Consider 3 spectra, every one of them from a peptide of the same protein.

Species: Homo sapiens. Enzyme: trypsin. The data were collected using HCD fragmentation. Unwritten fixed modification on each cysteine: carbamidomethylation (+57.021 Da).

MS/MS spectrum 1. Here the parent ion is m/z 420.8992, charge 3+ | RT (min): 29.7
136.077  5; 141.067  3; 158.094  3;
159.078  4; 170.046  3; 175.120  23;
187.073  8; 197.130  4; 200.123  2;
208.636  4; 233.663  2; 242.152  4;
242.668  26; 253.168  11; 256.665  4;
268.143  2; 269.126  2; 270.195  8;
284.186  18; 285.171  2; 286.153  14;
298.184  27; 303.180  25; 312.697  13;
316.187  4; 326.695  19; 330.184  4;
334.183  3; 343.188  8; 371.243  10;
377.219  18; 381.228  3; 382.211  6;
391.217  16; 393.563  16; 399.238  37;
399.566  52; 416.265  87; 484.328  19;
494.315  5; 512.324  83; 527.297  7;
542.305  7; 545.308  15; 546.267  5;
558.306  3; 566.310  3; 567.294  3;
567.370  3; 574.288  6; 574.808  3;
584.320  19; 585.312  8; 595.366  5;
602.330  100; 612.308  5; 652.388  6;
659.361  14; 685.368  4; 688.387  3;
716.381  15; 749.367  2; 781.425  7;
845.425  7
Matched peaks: y1 (175.120); y2 (303.180); y3 (416.265); y3(2+) (208.636); y4 (545.308); y5 (602.330); y6 (749.367); b2 (270.195); b3 (399.238); b3(2+) (200.123); b4 (512.324); b4(2+) (256.665); b5 (659.361); b5(2+) (330.184); b6 (716.381); b7 (845.425); y1-NH3 (158.094); y2-H2O (285.171); y2-NH3 (286.153); y4-H2O (527.297); y5-H2O (584.320); y6-CH4SO (685.368); b2-NH3 (253.168); b3-H2O (381.228); b3-NH3 (382.211); b4-H2O (494.315); b5-CH4SO (595.366); b6-CH4SO (652.388); b7-CH4SO (781.425); a3 (371.243); a4 (484.328); a6 (688.387); p-CH4SO(3+) (399.566); int. GE-CO (159.078); int. GE (187.073); int. LQ (242.152)
Shortlist:
- LRELM(ox)GELQR | near certain, 99%

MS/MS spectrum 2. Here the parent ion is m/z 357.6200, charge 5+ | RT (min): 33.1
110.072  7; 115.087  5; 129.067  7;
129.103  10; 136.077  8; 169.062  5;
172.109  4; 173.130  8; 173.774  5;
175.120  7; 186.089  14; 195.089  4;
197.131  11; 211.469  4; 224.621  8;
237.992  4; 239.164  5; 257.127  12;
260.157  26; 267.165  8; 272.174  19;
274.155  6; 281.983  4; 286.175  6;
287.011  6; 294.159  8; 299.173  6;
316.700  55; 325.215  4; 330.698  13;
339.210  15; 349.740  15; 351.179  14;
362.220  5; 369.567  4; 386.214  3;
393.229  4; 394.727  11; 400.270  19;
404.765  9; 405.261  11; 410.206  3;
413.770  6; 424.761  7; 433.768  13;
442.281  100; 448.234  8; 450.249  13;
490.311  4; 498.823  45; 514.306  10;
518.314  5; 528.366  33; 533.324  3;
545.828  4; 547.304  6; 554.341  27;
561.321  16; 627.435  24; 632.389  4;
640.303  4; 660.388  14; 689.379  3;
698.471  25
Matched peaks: y1 (175.120); y2 (272.174); y3 (400.270); y4 (528.366); y5 (627.435); y6 (698.471); y6(2+) (349.740); y7(2+) (413.770); y8(2+) (442.281); y9(2+) (498.823); b3 (294.159); b4 (393.229); b5 (450.249); b6 (547.304); b6(2+) (274.155); b7 (660.388); b7(2+) (330.698); b8(2+) (394.727); y7-NH3(2+) (405.261); y8-NH3(2+) (433.768); y9-NH3(2+) (490.311); y10-NH3(2+) (554.341); b8-NH3(2+) (386.214); a2 (129.103); a7 (632.389); int. GQ (186.089); int. GH (195.089); int. GQA (257.127); int. QIG (299.173); int. GHVG (351.179); immonium H (110.072)
Shortlist:
- VGHVGPLQIGQAVKKPR | very likely, 90%

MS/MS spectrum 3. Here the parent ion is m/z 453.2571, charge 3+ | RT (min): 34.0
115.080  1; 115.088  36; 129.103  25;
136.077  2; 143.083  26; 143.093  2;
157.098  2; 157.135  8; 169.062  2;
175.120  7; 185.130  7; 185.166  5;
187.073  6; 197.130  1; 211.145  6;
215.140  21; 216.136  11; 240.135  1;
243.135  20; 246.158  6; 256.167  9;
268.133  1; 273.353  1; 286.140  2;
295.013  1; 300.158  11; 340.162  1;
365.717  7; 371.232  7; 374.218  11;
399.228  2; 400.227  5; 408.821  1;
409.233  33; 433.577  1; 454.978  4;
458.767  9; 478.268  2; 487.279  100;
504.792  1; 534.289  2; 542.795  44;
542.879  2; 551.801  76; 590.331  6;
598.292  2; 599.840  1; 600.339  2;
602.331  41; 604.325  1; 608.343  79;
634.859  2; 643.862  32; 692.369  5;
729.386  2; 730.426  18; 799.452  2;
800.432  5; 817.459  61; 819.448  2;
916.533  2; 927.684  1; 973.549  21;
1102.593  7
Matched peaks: y1 (175.120); y2 (246.158); y3 (374.218); y5 (602.331); y6 (730.426); y6(2+) (365.717); y7 (817.459); y7(2+) (409.233); y8 (916.533); y8(2+) (458.767); y9 (973.549); y9(2+) (487.279); y10 (1102.593); y10(2+) (551.801); y11(2+) (608.343); y12(2+) (643.862); b2 (143.083); b3 (256.167); y7-H2O (799.452); y7-NH3 (800.432); y7-H2O(2+) (400.227); y10-H2O(2+) (542.795); y12-H2O(2+) (634.859); a2 (115.088); int. GV-CO (129.103); int. GV (157.098); int. AL-CO (157.135); int. EG-H2O (169.062); int. AL (185.130); int. EG (187.073); int. LE-CO (215.140); int. SK (216.136); int. LE (243.135); int. EGV-H2O (268.133); int. EGV (286.140); int. LEG (300.158); int. LEGV (399.228)
Shortlist:
- AALEGVSKDLQAR | near certain, 99%

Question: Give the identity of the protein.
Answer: E3 ubiquitin-protein ligase TRIM32 (TRIM32, Q13049).

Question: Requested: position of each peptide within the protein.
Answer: LRELMGELQR (156-165), AALEGVSKDLQAR (168-180), VGHVGPLQIGQAVKKPR (283-299).

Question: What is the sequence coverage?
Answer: The peptides include 40 of the 653 residues of the protein (6%).